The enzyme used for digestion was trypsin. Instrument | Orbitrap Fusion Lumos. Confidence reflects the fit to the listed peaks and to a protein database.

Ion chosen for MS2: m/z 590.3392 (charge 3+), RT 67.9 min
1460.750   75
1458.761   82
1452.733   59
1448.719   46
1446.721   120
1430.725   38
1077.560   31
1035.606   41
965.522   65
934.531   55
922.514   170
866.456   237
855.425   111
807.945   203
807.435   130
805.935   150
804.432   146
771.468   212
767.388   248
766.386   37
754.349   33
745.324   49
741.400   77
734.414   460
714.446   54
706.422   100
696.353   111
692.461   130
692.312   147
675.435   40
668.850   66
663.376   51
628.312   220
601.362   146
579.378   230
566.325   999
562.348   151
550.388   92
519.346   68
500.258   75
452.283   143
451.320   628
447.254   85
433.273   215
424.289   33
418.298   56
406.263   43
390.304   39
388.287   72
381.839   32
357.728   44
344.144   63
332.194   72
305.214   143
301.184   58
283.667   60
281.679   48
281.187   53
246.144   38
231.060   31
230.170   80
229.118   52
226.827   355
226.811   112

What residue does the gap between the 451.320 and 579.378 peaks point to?
Delta = 128.058; match: glutamine (Q) (residue mass 128.059).

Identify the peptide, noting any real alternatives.
(+304.21)-FNPAIN(+0.98)DLQK(+304.21) (98%)

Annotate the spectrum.
281.68 (y2-NH3++); 305.21 (cleaved tag); 344.14 (int(IN(+0.98)D)); 424.29 (a1); 451.32 (y1); 452.28 (b1); 562.35 (y2-NH3); 566.33 (b2); 579.38 (y2); 663.38 (b3); 675.44 (y3-NH3); 692.46 (y3); 706.42 (a4); 734.41 (b4); 922.51 (y5); 1035.61 (y6); 1077.56 (b7)

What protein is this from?
Oxidoreductase family protein (Bd1496, Q6MMX6), residues 125 to 134.

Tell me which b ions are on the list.
b1, b2, b3, b4 and b7.

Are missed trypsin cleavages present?
It has none.

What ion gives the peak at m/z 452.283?
The ion b1 accounts for m/z 452.283: the first residue (F), charge 1+.